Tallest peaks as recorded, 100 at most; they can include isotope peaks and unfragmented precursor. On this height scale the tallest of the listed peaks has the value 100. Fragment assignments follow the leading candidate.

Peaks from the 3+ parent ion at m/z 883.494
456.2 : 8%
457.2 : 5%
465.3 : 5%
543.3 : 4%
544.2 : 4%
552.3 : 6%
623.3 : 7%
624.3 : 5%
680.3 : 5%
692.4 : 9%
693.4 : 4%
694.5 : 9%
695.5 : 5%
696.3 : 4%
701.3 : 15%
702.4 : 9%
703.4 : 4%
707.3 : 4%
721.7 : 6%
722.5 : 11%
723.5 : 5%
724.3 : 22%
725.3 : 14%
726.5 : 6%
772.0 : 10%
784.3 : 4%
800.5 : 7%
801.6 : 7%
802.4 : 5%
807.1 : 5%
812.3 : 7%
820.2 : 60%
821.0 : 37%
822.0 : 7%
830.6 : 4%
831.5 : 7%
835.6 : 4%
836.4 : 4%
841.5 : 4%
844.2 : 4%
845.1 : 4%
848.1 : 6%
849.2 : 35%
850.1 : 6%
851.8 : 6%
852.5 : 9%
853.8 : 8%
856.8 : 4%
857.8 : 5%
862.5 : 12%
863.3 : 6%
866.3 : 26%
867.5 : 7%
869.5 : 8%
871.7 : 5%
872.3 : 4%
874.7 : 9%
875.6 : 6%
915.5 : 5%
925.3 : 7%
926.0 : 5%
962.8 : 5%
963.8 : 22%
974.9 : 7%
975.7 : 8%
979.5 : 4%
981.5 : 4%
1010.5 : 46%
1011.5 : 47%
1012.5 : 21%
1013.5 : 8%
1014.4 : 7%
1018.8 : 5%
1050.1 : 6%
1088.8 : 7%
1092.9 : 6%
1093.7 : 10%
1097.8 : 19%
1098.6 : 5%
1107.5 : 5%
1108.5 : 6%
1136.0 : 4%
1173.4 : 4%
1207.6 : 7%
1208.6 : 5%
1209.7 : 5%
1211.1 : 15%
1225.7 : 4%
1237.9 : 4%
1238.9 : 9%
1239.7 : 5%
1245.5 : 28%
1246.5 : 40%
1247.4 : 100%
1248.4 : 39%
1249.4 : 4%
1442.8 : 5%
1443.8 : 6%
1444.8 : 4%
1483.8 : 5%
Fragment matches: 456.2 [y4]; 543.3 [y5 +S]; 701.3 [y7 +SA]; 800.5 [y8 +V]; 1010.5 [y10 +PI]; 1442.8 [y11 +K(tmtpro)]; 835.6 [y13^2 +QV]; 465.3 [b1 +(tmtpro)-C(cam)]; 552.3 [b2 +S]; 623.3 [b3 +A]; 724.3 [b4 +T]; 979.5 [b7 +PSA]; 1107.5 [b8 +Q]; 820.2 [b10^2 +VK(tmtpro)]; 862.5 [y14-NH3^2 or y14-H2O^2]; 702.4 [y7 isotope]
Candidates, best first:
#1 (tmtpro)-C(cam)SATPSAQVK(tmtpro)PIVSASPPSR (prob. 99%)
Mods: a TMTpro tag on the N-terminus, carbamidomethylation on C1 and a TMTpro tag on K10
Formula: C102[13C]14H196N28[15N]4O35S
Theoretical neutral mass: 2647.4613 Da
Matched intensity: 20%
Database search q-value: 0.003
From protein: RNA-binding protein 33 (RBM33, Q96EV2)
Protein positions: 726-745
Taxon: Homo sapiens
Measured neutral mass: 2647.460 Da

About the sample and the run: organism=Homo sapiens. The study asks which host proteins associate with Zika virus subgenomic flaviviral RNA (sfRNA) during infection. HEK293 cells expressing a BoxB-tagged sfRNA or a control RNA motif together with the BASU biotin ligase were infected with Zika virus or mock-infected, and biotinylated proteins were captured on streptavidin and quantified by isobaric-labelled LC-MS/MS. Protease for the digest: trypsin. Instrument: Q Exactive HF, CID. Fragment tolerance: 0.5 m/z.